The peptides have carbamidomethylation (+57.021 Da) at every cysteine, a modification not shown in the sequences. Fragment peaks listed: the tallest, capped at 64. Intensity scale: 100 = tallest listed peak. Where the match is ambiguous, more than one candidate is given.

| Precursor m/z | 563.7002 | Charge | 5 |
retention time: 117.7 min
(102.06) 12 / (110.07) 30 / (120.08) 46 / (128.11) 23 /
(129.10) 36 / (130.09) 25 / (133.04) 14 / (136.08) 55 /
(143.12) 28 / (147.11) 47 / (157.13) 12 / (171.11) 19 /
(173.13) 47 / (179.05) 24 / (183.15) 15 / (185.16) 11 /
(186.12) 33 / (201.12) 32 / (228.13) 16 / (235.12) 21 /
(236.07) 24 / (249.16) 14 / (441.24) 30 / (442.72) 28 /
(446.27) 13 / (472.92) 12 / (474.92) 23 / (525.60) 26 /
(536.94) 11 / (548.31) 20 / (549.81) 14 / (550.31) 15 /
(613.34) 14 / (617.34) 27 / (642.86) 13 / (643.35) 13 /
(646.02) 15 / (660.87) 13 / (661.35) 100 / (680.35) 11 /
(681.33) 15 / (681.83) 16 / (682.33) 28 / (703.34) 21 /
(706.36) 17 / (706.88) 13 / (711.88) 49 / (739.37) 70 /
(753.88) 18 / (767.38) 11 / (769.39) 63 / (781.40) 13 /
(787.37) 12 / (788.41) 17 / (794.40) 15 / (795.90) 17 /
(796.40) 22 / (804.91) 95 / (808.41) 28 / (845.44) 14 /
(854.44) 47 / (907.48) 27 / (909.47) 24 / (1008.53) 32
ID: VTCVGHIIGAVVADTPEHTQRAAQGVK
ID confidence: 90%
Other candidates: -
Mods: only the fixed ones
Error: +1.4 ppm
Bonds covered: 10 of 26
Protein match: Xanthine dehydrogenase/oxidase (XDH, P47989)
Position in protein: 661-687
Species: Homo sapiens
Observed mass: 2813.465 Da
Order not fixed by the main ion series: V1-T2, C3-I7, I8-A10, P16-E17, H18-V26
Peak annotations: 147.11 = y1+ +K, 548.31 = y10++, 661.35 = y12++ +PE, 441.24 = y12+++, 711.88 = y13++ +T, 474.92 = y13+++, 769.39 = y14++ +D, 804.91 = y15++ +A, 536.94 = y15+++, 854.44 = y16++ +V, 201.12 = b2+ +VT, 767.38 = b7+, 1008.53 = b10+ +IGA, 129.10 = y1-H2O+, 130.09 = y1-NH3+, 796.40 = y15-NH3++, 845.44 = y16-H2O++, 173.13 = a2+, 143.12 = IG-CO internal, 171.11 = IG internal, 228.13 = GAV internal, 102.06 = Imm-E, 110.07 = Imm-H, 133.04 = Imm-C(cam)

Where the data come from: The sample material stems from Homo sapiens. The enzyme used for digestion was trypsin. Which fragmentation method? HCD.